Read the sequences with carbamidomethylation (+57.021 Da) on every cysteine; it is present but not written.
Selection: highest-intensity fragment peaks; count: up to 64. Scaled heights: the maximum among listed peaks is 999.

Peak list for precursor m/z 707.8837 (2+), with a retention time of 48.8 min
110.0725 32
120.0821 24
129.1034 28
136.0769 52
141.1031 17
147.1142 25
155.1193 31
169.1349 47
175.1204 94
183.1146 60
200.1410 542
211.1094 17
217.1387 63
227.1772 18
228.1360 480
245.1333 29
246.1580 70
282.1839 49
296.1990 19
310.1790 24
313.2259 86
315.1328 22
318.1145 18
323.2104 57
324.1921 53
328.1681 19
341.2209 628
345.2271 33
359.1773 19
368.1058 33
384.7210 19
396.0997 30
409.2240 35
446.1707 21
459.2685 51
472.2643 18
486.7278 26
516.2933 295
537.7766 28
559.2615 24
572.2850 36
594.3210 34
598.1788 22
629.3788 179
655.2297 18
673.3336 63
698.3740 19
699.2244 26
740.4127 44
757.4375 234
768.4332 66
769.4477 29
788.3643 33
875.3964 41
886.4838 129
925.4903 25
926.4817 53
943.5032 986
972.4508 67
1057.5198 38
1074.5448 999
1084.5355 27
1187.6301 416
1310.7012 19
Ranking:
1. NLLMGEQLGNVAR [very high]
Modifications: none
Precursor error: +9.2 ppm
Intensity explained: 84%
Bonds covered: 11 of 12
Protein: Protein FAM3B (FAM3B, P58499)
Residues: 95-107
Taxon: Homo sapiens
Precursor neutral mass: 1413.753 Da
Fragment assignments: 175.1204 [y1], 200.1410 [a2], 211.1094 [b2-NH3], 217.1387 [int LM-CO], 227.1772 [int LL], 228.1360 [b2], 245.1333 [int LM], 246.1580 [y2], 313.2259 [a3], 315.1328 [int GEQ], 318.1145 [int MGE], 323.2104 [b3-H2O], 324.1921 [b3-NH3], 341.2209 [b3], 345.2271 [y3], 446.1707 [int MGEQ], 459.2685 [y4], 472.2643 [b4], 516.2933 [y5], 537.7766 [y10++], 594.3210 [y11++], 629.3788 [y6], 740.4127 [y7-NH3], 757.4375 [y7], 886.4838 [y8], 925.4903 [y9-H2O], 926.4817 [y9-NH3], 943.5032 [y9], 1057.5198 [y10-NH3], 1074.5448 [y10], 1187.6301 [y11]

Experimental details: Source organism: Homo sapiens. Peptides were fragmented with HCD.